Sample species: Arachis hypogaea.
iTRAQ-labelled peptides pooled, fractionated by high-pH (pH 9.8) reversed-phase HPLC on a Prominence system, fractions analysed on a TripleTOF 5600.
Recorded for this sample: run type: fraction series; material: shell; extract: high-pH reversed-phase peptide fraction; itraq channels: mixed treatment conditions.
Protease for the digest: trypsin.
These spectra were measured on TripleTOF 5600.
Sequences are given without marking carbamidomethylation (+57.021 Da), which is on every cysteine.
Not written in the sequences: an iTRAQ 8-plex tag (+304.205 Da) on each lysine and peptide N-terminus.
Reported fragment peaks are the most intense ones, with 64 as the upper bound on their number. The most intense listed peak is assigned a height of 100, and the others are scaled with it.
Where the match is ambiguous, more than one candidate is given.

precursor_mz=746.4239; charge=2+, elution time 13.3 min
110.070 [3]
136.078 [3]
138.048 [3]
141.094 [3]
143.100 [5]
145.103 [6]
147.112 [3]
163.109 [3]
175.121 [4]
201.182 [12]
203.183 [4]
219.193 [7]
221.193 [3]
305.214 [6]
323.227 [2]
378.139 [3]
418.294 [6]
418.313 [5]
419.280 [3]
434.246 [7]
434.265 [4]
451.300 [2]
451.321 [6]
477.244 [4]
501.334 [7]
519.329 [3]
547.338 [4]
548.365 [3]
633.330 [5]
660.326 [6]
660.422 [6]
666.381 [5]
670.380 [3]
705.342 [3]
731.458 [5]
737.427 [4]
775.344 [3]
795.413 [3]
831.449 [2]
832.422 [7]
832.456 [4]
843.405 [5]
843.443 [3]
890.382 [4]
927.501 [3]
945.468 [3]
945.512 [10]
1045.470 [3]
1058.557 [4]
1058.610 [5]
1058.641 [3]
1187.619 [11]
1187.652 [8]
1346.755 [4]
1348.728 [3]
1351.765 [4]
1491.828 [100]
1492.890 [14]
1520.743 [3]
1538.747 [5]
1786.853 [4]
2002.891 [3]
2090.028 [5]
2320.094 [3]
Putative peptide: ELLAQGVSQSR
How sure: strong
PTMs: only the fixed ones
Molecular formula: C56[13C]7H110N19[15N]O21
Precursor error: -1.8 ppm
Bond coverage: 7 of 10
Precursor neutral mass: 1490.833 Da
Residues whose order the peaks leave open: G6-V7, S8-S10
Matched peaks:
110.070 [3] [?]
136.078 [3] [?]
138.048 [3] [?]
141.094 [3] [?]
143.100 [5] [?]
145.103 [6] [?]
147.112 [3] [?]
163.109 [3] [?]
175.121 [4] [y1]
201.182 [12] [?]
203.183 [4] [?]
219.193 [7] [?]
221.193 [3] [?]
305.214 [6] [whole tag]
323.227 [2] [?]
378.139 [3] [?]
418.294 [6] [?]
418.313 [5] [?]
419.280 [3] [?]
434.246 [7] [?]
434.265 [4] [?]
451.300 [2] [?]
451.321 [6] [?]
477.244 [4] [y4]
501.334 [7] [?]
519.329 [3] [?]
547.338 [4] [b2]
548.365 [3] [?]
633.330 [5] [y6]
660.326 [6] [?]
660.422 [6] [b3]
666.381 [5] [?]
670.380 [3] [?]
705.342 [3] [?]
731.458 [5] [b4]
737.427 [4] [precursor-H2O^2]
775.344 [3] [?]
795.413 [3] [?]
831.449 [2] [?]
832.422 [7] [y8]
832.456 [4] [?]
843.405 [5] [?]
843.443 [3] [?]
890.382 [4] [?]
927.501 [3] [y9-H2O]
945.468 [3] [?]
945.512 [10] [y9]
1045.470 [3] [?]
1058.557 [4] [?]
1058.610 [5] [y10]
1058.641 [3] [?]
1187.619 [11] [?]
1187.652 [8] [?]
1346.755 [4] [?]
1348.728 [3] [?]
1351.765 [4] [?]
1491.828 [100] [?]
1492.890 [14] [?]
1520.743 [3] [?]
1538.747 [5] [?]
1786.853 [4] [?]
2002.891 [3] [?]
2090.028 [5] [?]
2320.094 [3] [?]